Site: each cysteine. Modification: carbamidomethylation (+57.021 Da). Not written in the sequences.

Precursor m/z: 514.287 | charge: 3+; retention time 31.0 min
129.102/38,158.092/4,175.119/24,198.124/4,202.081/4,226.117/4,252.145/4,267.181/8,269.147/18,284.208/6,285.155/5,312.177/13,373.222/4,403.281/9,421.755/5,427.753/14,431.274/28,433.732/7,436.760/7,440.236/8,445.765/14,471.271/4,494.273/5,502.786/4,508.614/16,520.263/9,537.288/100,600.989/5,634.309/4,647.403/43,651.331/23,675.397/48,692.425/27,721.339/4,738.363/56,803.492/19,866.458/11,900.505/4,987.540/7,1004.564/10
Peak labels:
175.12: y1 +R
312.18: y2 +H
440.24: y3 +Q
537.29: y4 +P
269.15: y4²⁺
651.33: y5 +N
738.36: y6 +S
866.46: y7 +K
433.73: y7²⁺
284.21: b2 +LR(me)
431.27: b3 +F
675.40: b5 +PF
803.49: b6 +K
445.77: b7²⁺ +S
1004.56: b8 +N
502.79: b8²⁺
158.09: y1-NH3
520.26: y4-NH3
634.31: y5-NH3
721.34: y6-NH3
267.18: b2-NH3
436.76: b7-H2O²⁺
987.54: b8-NH3
494.27: b8-NH3²⁺
403.28: a3
647.40: a5
508.61: prec-NH3³⁺
198.12: int PQ-CO
202.08: int SN
226.12: int PQ
373.22: int PFK
Assignment: LR(me)FPFKSNPQHR (prob. 90%)
Molecular formula: C71H109N23O16
Calculated monoisotopic mass: 1539.8423 Da
Bonds covered: 9 of 11
Observed mass: 1539.839 Da
Stretches of unproven order: L1-R2, P4-F5

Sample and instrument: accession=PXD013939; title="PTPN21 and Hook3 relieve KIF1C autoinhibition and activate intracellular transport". Organism of origin: Homo sapiens. Enzyme used for proteolysis: trypsin. The mass spectrometer was Orbitrap Fusion.